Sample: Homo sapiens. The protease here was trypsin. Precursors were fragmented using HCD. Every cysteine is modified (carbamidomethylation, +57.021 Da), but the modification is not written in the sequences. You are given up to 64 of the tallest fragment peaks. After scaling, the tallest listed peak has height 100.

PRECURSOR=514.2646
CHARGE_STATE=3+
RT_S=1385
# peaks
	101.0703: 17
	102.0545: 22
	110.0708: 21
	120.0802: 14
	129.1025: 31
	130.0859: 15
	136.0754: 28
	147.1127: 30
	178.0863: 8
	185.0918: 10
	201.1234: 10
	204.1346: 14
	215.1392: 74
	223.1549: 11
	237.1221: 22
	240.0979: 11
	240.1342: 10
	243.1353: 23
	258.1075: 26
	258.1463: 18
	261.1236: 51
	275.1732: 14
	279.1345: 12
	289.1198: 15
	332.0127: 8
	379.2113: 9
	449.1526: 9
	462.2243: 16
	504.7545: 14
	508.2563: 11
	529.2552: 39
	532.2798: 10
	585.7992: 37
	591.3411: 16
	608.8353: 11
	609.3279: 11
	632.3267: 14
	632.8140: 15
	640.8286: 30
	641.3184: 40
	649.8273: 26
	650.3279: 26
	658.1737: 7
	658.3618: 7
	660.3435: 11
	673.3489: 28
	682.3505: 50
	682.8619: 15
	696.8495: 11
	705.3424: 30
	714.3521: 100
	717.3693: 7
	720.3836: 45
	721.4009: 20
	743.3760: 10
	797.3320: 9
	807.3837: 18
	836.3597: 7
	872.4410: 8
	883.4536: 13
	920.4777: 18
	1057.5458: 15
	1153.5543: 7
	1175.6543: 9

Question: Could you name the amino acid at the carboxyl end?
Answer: It is lysine (K).

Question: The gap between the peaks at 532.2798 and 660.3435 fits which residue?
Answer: They sit 128.0637 apart, and that matches glutamine (Q) (residue mass 128.0586).

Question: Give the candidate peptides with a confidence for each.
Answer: LEQLHIM(ox)QEQQK (0.99)

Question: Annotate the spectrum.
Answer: 101.0703 immonium Q, 102.0545 immonium E, 110.0708 immonium H, 129.1025 y1-H2O, 130.0859 y1-NH3, 147.1127 y1, 215.1392 a2, 240.0979 int EQ-H2O, 243.1353 b2, 258.1075 int EQ, 258.1463 y2-NH3, 275.1732 y2, 379.2113 int QLH, 508.2563 precursor-H2O+++, 529.2552 y8++, 532.2798 y4, 585.7992 y9++, 640.8286 y10-H2O++, 641.3184 y10-NH3++, 649.8273 y10++, 650.3279 y10++ isotope, 660.3435 y5, 682.3505 y11-CH4SO++, 705.3424 y11-H2O++, 714.3521 y11++, 1153.5543 y9-NH3